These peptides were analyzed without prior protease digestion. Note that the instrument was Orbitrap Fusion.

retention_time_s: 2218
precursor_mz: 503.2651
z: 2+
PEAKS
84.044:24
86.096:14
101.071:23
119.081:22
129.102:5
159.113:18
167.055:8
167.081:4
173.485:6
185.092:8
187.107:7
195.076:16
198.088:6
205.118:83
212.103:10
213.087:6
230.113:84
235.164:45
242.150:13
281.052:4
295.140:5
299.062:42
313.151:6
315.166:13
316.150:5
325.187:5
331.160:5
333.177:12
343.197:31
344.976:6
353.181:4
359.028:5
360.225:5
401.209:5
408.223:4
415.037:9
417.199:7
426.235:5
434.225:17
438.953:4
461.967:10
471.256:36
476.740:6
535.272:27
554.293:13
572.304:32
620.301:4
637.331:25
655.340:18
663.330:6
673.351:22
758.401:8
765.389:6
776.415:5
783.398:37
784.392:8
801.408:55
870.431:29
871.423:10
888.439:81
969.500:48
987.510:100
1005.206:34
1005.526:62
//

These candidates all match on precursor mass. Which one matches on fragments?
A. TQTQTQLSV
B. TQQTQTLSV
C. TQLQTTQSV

C, peptide TQLQTTQSV. Matching the b and y ions to the spectrum gives 6 for A, 5 for B and 13 for C.

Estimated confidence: 0.99
What each peak is: y2 205.118, y3 333.177, y4 434.225, y5 535.272, y6 663.330, y7 776.415, b2 230.113, b3 343.197, b4 471.256, b5 572.304, b6 673.351, b7 801.408, b8 888.439, y2-H2O 187.107, y3-H2O 315.166, y3-NH3 316.150, y4-NH3 417.199, y7-H2O 758.401, b2-H2O 212.103, b2-NH3 213.087, b3-H2O 325.187, b5-H2O 554.293, b6-H2O 655.340, b7-H2O 783.398, b8-H2O 870.431, b8-NH3 871.423, prec 1005.526, QL internal 242.150, QTT-H2O internal 313.151, QTT internal 331.160, Imm-Q-NH3 84.044, Imm-L/I 86.096, Imm-Q 101.071